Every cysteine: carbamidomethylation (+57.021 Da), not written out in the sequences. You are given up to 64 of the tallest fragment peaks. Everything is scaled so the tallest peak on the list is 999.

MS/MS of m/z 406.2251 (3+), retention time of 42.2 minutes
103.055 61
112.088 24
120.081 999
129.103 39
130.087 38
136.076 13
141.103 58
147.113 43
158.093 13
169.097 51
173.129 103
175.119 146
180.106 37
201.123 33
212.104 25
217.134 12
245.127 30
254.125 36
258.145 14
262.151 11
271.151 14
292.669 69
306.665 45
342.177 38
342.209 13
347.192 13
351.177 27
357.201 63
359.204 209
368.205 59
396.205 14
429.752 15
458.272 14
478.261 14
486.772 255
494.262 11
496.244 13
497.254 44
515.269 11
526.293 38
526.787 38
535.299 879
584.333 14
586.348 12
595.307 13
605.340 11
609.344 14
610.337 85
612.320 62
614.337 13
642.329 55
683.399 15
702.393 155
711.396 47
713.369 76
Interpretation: FPNRPFVPSR
Confidence: high, 99%
Runners-up: none found
Mods: none | Elemental formula: C57H85N17O13 | Calculated mass: 1215.6513 Da | From protein: Odontogenesis associated phosphoprotein (ODAPH, Q17RF5) | Protein positions: 85-94 | Neutral mass: 1215.653 Da | Order taken from the database: none
Identified fragments: {"112.088": "immonium R-NH3", "120.081": "immonium F", "158.093": "y_1-NH3", "175.119": "y_1", "180.106": "y_3 2+", "212.104": "PN internal", "217.134": "a_2", "245.127": "b_2", "262.151": "y_2", "271.151": "NR internal", "306.665": "b_5 2+", "342.177": "y_3-NH3", "357.201": "y_9 3+", "359.204": "y_3", "368.205": "PNR internal", "429.752": "y_7 2+", "458.272": "y_4", "478.261": "b_8 2+", "486.772": "y_8 2+", "515.269": "b_4", "526.293": "y_9-H2O 2+", "526.787": "y_9-NH3 2+", "535.299": "y_9 2+", "584.333": "a_5", "605.340": "y_5", "612.320": "b_5", "702.393": "y_6", "711.396": "PNRPFV internal"}

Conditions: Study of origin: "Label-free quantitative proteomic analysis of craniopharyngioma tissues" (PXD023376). The sample under study is from Homo sapiens. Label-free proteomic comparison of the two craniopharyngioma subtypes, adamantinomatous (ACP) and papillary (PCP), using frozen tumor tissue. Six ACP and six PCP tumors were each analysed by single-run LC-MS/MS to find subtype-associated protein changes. The sample: material: tumor tissue; clinical group: adamantinomatous craniopharyngioma. Digestion of the proteins employed trypsin. Instrument used: Q Exactive Plus. Fragmentation used: HCD.